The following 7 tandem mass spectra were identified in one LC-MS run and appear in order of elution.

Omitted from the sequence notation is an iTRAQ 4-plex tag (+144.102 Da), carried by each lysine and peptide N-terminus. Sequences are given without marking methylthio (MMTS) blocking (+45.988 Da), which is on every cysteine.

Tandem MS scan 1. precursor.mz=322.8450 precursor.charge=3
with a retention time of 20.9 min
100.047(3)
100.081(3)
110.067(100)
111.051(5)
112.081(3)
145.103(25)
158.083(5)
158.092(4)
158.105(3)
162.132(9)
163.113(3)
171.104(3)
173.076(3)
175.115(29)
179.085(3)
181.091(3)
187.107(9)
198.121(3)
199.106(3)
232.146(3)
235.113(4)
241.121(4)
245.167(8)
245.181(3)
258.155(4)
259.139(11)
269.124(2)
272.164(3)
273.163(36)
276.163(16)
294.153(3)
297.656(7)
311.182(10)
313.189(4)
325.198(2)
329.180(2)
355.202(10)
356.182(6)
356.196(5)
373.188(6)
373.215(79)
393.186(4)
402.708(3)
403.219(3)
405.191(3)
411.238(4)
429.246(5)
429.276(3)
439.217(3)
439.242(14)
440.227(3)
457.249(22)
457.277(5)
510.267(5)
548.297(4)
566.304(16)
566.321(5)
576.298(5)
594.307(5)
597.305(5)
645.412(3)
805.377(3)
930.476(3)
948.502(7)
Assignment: QPSHPTR, confident
Chemical formula: C38[13C]3H67N14[15N]O12; Intensity explained: 47%; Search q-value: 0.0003
Peak assignments:
100.047(3) [unassigned]
100.081(3) [unassigned]
110.067(100) [unassigned]
111.051(5) [unassigned]
112.081(3) [unassigned]
145.103(25) [unassigned]
158.083(5) [unassigned]
158.092(4) [y1-NH3+]
158.105(3) [unassigned]
162.132(9) [unassigned]
163.113(3) [unassigned]
171.104(3) [unassigned]
173.076(3) [unassigned]
175.115(29) [y1+]
179.085(3) [unassigned]
181.091(3) [unassigned]
187.107(9) [unassigned]
198.121(3) [unassigned]
199.106(3) [unassigned]
232.146(3) [unassigned]
235.113(4) [unassigned]
241.121(4) [unassigned]
245.167(8) [a1+]
245.181(3) [unassigned]
258.155(4) [y2-H2O+]
259.139(11) [y2-NH3+]
269.124(2) [unassigned]
272.164(3) [unassigned]
273.163(36) [b1+]
276.163(16) [y2+]
294.153(3) [unassigned]
297.656(7) [b4++]
311.182(10) [unassigned]
313.189(4) [unassigned]
325.198(2) [unassigned]
329.180(2) [unassigned]
355.202(10) [y3-H2O+]
356.182(6) [y3-NH3+]
356.196(5) [unassigned]
373.188(6) [unassigned]
373.215(79) [y3+]
393.186(4) [unassigned]
402.708(3) [unassigned]
403.219(3) [unassigned]
405.191(3) [unassigned]
411.238(4) [unassigned]
429.246(5) [a3+]
429.276(3) [unassigned]
439.217(3) [unassigned]
439.242(14) [b3-H2O+]
440.227(3) [b3-NH3+]
457.249(22) [b3+]
457.277(5) [unassigned]
510.267(5) [y4+]
548.297(4) [unassigned]
566.304(16) [unassigned]
566.321(5) [unassigned]
576.298(5) [b4-H2O+]
594.307(5) [b4+]
597.305(5) [y5+]
645.412(3) [unassigned]
805.377(3) [unassigned]
930.476(3) [unassigned]
948.502(7) [unassigned]

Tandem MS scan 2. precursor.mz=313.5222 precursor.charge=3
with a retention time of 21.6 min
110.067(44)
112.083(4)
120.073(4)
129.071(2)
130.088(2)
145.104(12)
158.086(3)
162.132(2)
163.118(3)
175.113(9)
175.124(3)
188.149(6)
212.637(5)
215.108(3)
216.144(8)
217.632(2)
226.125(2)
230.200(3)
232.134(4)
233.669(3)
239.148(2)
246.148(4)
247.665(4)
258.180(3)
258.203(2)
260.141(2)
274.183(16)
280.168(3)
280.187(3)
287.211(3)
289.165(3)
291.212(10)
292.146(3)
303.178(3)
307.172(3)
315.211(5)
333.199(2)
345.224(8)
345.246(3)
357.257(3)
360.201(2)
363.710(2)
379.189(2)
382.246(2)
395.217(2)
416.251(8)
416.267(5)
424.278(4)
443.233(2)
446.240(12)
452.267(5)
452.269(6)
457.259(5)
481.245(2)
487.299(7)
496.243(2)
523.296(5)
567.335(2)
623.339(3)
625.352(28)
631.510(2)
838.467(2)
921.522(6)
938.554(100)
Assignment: AVHAAIGR, fairly confident
Chemical formula: C38[13C]3H71N14[15N]O10; Intensity explained: 35%; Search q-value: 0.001
Peak assignments:
110.067(44) [unassigned]
112.083(4) [unassigned]
120.073(4) [unassigned]
129.071(2) [unassigned]
130.088(2) [unassigned]
145.104(12) [unassigned]
158.086(3) [unassigned]
162.132(2) [unassigned]
163.118(3) [unassigned]
175.113(9) [unassigned]
175.124(3) [unassigned]
188.149(6) [a1+]
212.637(5) [unassigned]
215.108(3) [unassigned]
216.144(8) [b1+]
217.632(2) [b3-H2O++]
226.125(2) [unassigned]
230.200(3) [unassigned]
232.134(4) [unassigned]
233.669(3) [unassigned]
239.148(2) [unassigned]
246.148(4) [unassigned]
247.665(4) [unassigned]
258.180(3) [unassigned]
258.203(2) [unassigned]
260.141(2) [unassigned]
274.183(16) [unassigned]
280.168(3) [unassigned]
280.187(3) [unassigned]
287.211(3) [unassigned]
289.165(3) [unassigned]
291.212(10) [unassigned]
292.146(3) [unassigned]
303.178(3) [unassigned]
307.172(3) [unassigned]
315.211(5) [b2+]
333.199(2) [unassigned]
345.224(8) [y3+]
345.246(3) [unassigned]
357.257(3) [unassigned]
360.201(2) [unassigned]
363.710(2) [unassigned]
379.189(2) [unassigned]
382.246(2) [unassigned]
395.217(2) [unassigned]
416.251(8) [unassigned]
416.267(5) [y4+]
424.278(4) [a3+]
443.233(2) [unassigned]
446.240(12) [unassigned]
452.267(5) [unassigned]
452.269(6) [b3+]
457.259(5) [unassigned]
481.245(2) [unassigned]
487.299(7) [y5+]
496.243(2) [unassigned]
523.296(5) [unassigned]
567.335(2) [unassigned]
623.339(3) [unassigned]
625.352(28) [unassigned]
631.510(2) [unassigned]
838.467(2) [unassigned]
921.522(6) [unassigned]
938.554(100) [p+]

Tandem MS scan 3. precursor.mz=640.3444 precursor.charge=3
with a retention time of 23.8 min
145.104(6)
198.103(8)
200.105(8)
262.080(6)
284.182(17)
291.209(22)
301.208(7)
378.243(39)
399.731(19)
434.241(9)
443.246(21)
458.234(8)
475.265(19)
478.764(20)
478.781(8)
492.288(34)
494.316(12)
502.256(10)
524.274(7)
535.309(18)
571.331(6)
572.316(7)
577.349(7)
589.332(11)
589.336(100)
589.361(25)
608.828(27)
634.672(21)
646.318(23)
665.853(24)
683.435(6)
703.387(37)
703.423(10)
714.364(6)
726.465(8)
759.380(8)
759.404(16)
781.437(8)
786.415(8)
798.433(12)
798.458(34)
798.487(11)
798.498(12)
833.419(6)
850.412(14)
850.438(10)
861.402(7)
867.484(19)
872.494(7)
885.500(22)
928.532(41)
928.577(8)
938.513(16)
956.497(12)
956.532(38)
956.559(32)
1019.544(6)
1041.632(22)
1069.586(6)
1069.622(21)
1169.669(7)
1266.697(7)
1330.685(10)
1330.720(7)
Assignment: RPITADSALM[+15.9949]NPNSK, confident
Chemical formula: C75[13C]6H139N23[15N]2O26S; Intensity explained: 66%; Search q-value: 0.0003
Peak assignments:
145.104(6) [unassigned]
198.103(8) [unassigned]
200.105(8) [unassigned]
262.080(6) [unassigned]
284.182(17) [unassigned]
291.209(22) [y1+]
301.208(7) [b1+]
378.243(39) [y2+]
399.731(19) [b6++]
434.241(9) [b7-H2O++]
443.246(21) [b7++]
458.234(8) [unassigned]
475.265(19) [y3-NH3+]
478.764(20) [b8++]
478.781(8) [unassigned]
492.288(34) [y3+]
494.316(12) [b3-NH3+]
502.256(10) [unassigned]
524.274(7) [unassigned]
535.309(18) [b9++]
571.331(6) [y4-H2O+]
572.316(7) [y4-NH3+]
577.349(7) [unassigned]
589.332(11) [unassigned]
589.336(100) [y4+]
589.361(25) [unassigned]
608.828(27) [b10++]
634.672(21) [p-NH3+++]
646.318(23) [unassigned]
665.853(24) [b11++]
683.435(6) [b5+]
703.387(37) [y5+]
703.423(10) [unassigned]
714.364(6) [b12++]
726.465(8) [unassigned]
759.380(8) [unassigned]
759.404(16) [unassigned]
781.437(8) [b6-NH3+]
786.415(8) [y6-CH4SO+]
798.433(12) [unassigned]
798.458(34) [b6+]
798.487(11) [unassigned]
798.498(12) [unassigned]
833.419(6) [unassigned]
850.412(14) [y6+]
850.438(10) [unassigned]
861.402(7) [unassigned]
867.484(19) [b7-H2O+]
872.494(7) [unassigned]
885.500(22) [b7+]
928.532(41) [a8+]
928.577(8) [unassigned]
938.513(16) [b8-H2O+]
956.497(12) [unassigned]
956.532(38) [b8+]
956.559(32) [unassigned]
1019.544(6) [unassigned]
1041.632(22) [unassigned]
1069.586(6) [unassigned]
1069.622(21) [b9+]
1169.669(7) [unassigned]
1266.697(7) [unassigned]
1330.685(10) [b11+]
1330.720(7) [unassigned]

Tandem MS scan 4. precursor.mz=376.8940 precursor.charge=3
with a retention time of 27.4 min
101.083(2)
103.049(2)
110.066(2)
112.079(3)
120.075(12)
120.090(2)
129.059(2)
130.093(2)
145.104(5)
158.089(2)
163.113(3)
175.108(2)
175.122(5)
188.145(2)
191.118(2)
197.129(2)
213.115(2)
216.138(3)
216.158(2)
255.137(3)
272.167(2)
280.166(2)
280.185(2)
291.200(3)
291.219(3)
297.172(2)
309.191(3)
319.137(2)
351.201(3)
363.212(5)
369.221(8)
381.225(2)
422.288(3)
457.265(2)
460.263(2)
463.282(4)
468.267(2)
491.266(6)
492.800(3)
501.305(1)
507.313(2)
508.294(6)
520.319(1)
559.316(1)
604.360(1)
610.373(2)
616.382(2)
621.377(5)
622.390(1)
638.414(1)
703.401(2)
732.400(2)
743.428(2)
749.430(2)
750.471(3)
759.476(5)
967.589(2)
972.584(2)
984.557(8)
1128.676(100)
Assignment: AFQIRPPR, confident
Chemical formula: C49[13C]3H85N16[15N]O11; Intensity explained: 20%; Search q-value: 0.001
Peak assignments:
101.083(2) [unassigned]
103.049(2) [unassigned]
110.066(2) [unassigned]
112.079(3) [unassigned]
120.075(12) [unassigned]
120.090(2) [unassigned]
129.059(2) [unassigned]
130.093(2) [unassigned]
145.104(5) [unassigned]
158.089(2) [y1-NH3+]
163.113(3) [unassigned]
175.108(2) [unassigned]
175.122(5) [y1+]
188.145(2) [unassigned]
191.118(2) [unassigned]
197.129(2) [unassigned]
213.115(2) [unassigned]
216.138(3) [unassigned]
216.158(2) [unassigned]
255.137(3) [unassigned]
272.167(2) [y2+]
280.166(2) [unassigned]
280.185(2) [unassigned]
291.200(3) [unassigned]
291.219(3) [unassigned]
297.172(2) [unassigned]
309.191(3) [unassigned]
319.137(2) [unassigned]
351.201(3) [unassigned]
363.212(5) [b2+]
369.221(8) [y3+]
381.225(2) [unassigned]
422.288(3) [unassigned]
457.265(2) [y7++]
460.263(2) [unassigned]
463.282(4) [a3+]
468.267(2) [unassigned]
491.266(6) [b3+]
492.800(3) [unassigned]
501.305(1) [unassigned]
507.313(2) [y4-H2O+]
508.294(6) [y4-NH3+]
520.319(1) [unassigned]
559.316(1) [unassigned]
604.360(1) [b4+]
610.373(2) [unassigned]
616.382(2) [unassigned]
621.377(5) [y5-NH3+]
622.390(1) [unassigned]
638.414(1) [y5+]
703.401(2) [unassigned]
732.400(2) [unassigned]
743.428(2) [b5-NH3+]
749.430(2) [y6-NH3+]
750.471(3) [unassigned]
759.476(5) [unassigned]
967.589(2) [unassigned]
972.584(2) [unassigned]
984.557(8) [unassigned]
1128.676(100) [unassigned]

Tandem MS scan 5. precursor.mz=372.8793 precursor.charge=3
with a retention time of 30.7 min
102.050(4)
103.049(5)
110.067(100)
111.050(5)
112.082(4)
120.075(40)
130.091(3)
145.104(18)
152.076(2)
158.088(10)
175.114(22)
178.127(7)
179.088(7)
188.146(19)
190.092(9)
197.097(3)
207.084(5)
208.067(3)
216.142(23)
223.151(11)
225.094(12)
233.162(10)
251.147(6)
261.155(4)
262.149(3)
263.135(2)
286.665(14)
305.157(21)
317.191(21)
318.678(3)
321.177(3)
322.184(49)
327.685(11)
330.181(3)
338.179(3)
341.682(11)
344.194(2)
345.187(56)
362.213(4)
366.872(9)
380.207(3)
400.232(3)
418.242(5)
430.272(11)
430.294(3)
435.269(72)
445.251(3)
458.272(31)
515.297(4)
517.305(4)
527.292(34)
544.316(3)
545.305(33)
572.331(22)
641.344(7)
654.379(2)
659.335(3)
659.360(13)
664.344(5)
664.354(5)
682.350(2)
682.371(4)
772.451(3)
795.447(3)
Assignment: AEISHIFR, confident
Chemical formula: C48[13C]3H81N14[15N]O13; Intensity explained: 53%; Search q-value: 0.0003
Peak assignments:
102.050(4) [unassigned]
103.049(5) [unassigned]
110.067(100) [unassigned]
111.050(5) [unassigned]
112.082(4) [unassigned]
120.075(40) [unassigned]
130.091(3) [unassigned]
145.104(18) [unassigned]
152.076(2) [unassigned]
158.088(10) [unassigned]
175.114(22) [unassigned]
178.127(7) [unassigned]
179.088(7) [unassigned]
188.146(19) [unassigned]
190.092(9) [unassigned]
197.097(3) [unassigned]
207.084(5) [unassigned]
208.067(3) [unassigned]
216.142(23) [unassigned]
223.151(11) [unassigned]
225.094(12) [unassigned]
233.162(10) [unassigned]
251.147(6) [unassigned]
261.155(4) [unassigned]
262.149(3) [unassigned]
263.135(2) [unassigned]
286.665(14) [y4++]
305.157(21) [y2-NH3+]
317.191(21) [a2+]
318.678(3) [unassigned]
321.177(3) [y5-H2O++]
322.184(49) [y2+]
327.685(11) [unassigned]
330.181(3) [y5++]
338.179(3) [int(ISH)]
341.682(11) [b5++]
344.194(2) [unassigned]
345.187(56) [b2+]
362.213(4) [unassigned]
366.872(9) [p-H2O+++]
380.207(3) [unassigned]
400.232(3) [unassigned]
418.242(5) [y3-NH3+]
430.272(11) [a3+]
430.294(3) [unassigned]
435.269(72) [y3+]
445.251(3) [unassigned]
458.272(31) [b3+]
515.297(4) [unassigned]
517.305(4) [a4+]
527.292(34) [b4-H2O+]
544.316(3) [unassigned]
545.305(33) [b4+]
572.331(22) [y4+]
641.344(7) [y5-H2O+]
654.379(2) [unassigned]
659.335(3) [unassigned]
659.360(13) [y5+]
664.344(5) [unassigned]
664.354(5) [b5-H2O+]
682.350(2) [unassigned]
682.371(4) [b5+]
772.451(3) [y6+]
795.447(3) [b6+]

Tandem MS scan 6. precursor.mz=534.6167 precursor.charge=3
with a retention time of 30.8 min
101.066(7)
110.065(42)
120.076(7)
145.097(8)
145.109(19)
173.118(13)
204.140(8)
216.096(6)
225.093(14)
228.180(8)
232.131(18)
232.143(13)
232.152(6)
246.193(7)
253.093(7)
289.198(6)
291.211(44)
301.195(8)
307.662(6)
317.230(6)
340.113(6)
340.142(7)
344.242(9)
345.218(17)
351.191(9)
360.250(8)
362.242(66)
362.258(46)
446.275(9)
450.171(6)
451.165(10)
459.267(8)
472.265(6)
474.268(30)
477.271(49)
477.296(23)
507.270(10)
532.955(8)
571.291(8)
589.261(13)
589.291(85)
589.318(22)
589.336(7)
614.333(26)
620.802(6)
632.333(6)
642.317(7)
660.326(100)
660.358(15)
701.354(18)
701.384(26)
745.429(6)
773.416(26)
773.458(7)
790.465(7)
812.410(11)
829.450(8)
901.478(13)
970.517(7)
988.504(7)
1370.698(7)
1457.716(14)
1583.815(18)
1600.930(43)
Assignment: SLEDALQSHDAK, confident
Chemical formula: C62[13C]6H112N18[15N]2O24; Intensity explained: 53%; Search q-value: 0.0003
Peak assignments:
101.066(7) [unassigned]
110.065(42) [unassigned]
120.076(7) [unassigned]
145.097(8) [unassigned]
145.109(19) [whole tag]
173.118(13) [y2-NH3++]
204.140(8) [unassigned]
216.096(6) [int(QS)]
225.093(14) [unassigned]
228.180(8) [unassigned]
232.131(18) [unassigned]
232.143(13) [b1+]
232.152(6) [unassigned]
246.193(7) [unassigned]
253.093(7) [int(HD)]
289.198(6) [unassigned]
291.211(44) [y1+]
301.195(8) [unassigned]
307.662(6) [unassigned]
317.230(6) [a2+]
340.113(6) [unassigned]
340.142(7) [unassigned]
344.242(9) [y2-H2O+]
345.218(17) [unassigned]
351.191(9) [y5++]
360.250(8) [unassigned]
362.242(66) [unassigned]
362.258(46) [y2+]
446.275(9) [a3+]
450.171(6) [unassigned]
451.165(10) [unassigned]
459.267(8) [y3-H2O+]
472.265(6) [unassigned]
474.268(30) [b3+]
477.271(49) [y3+]
477.296(23) [unassigned]
507.270(10) [y8++]
532.955(8) [unassigned]
571.291(8) [b4-H2O+]
589.261(13) [unassigned]
589.291(85) [b4+]
589.318(22) [unassigned]
589.336(7) [unassigned]
614.333(26) [y4+]
620.802(6) [b10++]
632.333(6) [a5+]
642.317(7) [b5-H2O+]
660.326(100) [b5+]
660.358(15) [unassigned]
701.354(18) [unassigned]
701.384(26) [unassigned]
745.429(6) [unassigned]
773.416(26) [b6+]
773.458(7) [unassigned]
790.465(7) [unassigned]
812.410(11) [y6-NH3+]
829.450(8) [unassigned]
901.478(13) [b7+]
970.517(7) [unassigned]
988.504(7) [b8+]
1370.698(7) [y11+]
1457.716(14) [unassigned]
1583.815(18) [unassigned]
1600.930(43) [unassigned]

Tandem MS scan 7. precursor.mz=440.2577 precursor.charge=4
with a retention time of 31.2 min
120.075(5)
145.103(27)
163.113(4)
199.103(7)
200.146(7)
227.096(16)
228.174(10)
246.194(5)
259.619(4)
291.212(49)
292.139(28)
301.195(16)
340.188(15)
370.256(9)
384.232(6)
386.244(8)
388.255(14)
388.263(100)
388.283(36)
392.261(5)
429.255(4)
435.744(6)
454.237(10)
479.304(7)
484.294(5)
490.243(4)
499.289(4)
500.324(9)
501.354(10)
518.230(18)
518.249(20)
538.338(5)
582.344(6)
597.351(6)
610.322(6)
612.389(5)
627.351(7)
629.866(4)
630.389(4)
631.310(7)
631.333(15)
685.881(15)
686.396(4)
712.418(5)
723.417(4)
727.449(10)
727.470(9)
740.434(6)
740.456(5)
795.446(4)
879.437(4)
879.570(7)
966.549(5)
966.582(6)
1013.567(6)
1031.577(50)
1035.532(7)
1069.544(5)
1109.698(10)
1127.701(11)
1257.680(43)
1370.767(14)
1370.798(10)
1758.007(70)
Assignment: M[+15.9949]PEIQKPELPK, confident
Chemical formula: C71[13C]9H136N17[15N]3O21S; Intensity explained: 59%; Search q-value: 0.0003
Peak assignments:
120.075(5) [unassigned]
145.103(27) [unassigned]
163.113(4) [unassigned]
199.103(7) [unassigned]
200.146(7) [unassigned]
227.096(16) [unassigned]
228.174(10) [unassigned]
246.194(5) [unassigned]
259.619(4) [unassigned]
291.212(49) [y1+]
292.139(28) [b1+]
301.195(16) [unassigned]
340.188(15) [int(PEI)]
370.256(9) [y2-H2O+]
384.232(6) [unassigned]
386.244(8) [unassigned]
388.255(14) [unassigned]
388.263(100) [y2+]
388.283(36) [unassigned]
392.261(5) [unassigned]
429.255(4) [unassigned]
435.744(6) [unassigned]
454.237(10) [unassigned]
479.304(7) [unassigned]
484.294(5) [unassigned]
490.243(4) [a3+]
499.289(4) [unassigned]
500.324(9) [y6++]
501.354(10) [y3+]
518.230(18) [unassigned]
518.249(20) [b3+]
538.338(5) [unassigned]
582.344(6) [unassigned]
597.351(6) [unassigned]
610.322(6) [unassigned]
612.389(5) [y4-H2O+]
627.351(7) [unassigned]
629.866(4) [unassigned]
630.389(4) [y4+]
631.310(7) [unassigned]
631.333(15) [b4+]
685.881(15) [b9++]
686.396(4) [unassigned]
712.418(5) [unassigned]
723.417(4) [unassigned]
727.449(10) [y5+]
727.470(9) [unassigned]
740.434(6) [unassigned]
740.456(5) [unassigned]
795.446(4) [unassigned]
879.437(4) [unassigned]
879.570(7) [unassigned]
966.549(5) [unassigned]
966.582(6) [unassigned]
1013.567(6) [b6-H2O+]
1031.577(50) [b6+]
1035.532(7) [unassigned]
1069.544(5) [unassigned]
1109.698(10) [y7-H2O+]
1127.701(11) [y7+]
1257.680(43) [b8+]
1370.767(14) [b9+]
1370.798(10) [unassigned]
1758.007(70) [p+]

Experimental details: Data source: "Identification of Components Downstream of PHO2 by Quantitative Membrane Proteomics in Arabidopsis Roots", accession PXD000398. Species: Arabidopsis thaliana. Root membrane proteins were digested with trypsin, labelled with iTRAQ 4-plex and fractionated by SCX. LC-MS/MS ran on a Waters Q-TOF Premier (replicate 1) or an AB SCIEX TripleTOF 5600 (replicates 2 and 3). Conditions of this sample: material: root; fraction: SCX fraction 48. The digesting enzyme was trypsin. Tandem mass spectra were obtained on TripleTOF 5600.